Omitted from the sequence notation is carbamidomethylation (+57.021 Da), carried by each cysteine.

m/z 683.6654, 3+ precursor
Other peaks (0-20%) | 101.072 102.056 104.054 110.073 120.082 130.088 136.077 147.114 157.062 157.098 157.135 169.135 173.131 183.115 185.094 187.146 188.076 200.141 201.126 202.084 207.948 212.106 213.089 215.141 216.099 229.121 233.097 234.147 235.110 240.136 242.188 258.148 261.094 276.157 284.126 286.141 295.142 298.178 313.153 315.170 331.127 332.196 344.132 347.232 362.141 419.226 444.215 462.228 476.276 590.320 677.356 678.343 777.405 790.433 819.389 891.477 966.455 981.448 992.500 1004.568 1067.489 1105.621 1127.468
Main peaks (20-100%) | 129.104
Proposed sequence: unknown
Measured neutral mass: 2047.974 Da

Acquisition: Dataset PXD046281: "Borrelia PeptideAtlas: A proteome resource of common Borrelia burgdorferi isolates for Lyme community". The biological source of the sample is Borreliella burgdorferi. Recorded for this sample: strain: B31; time: stationary phase; method: Q Exactive.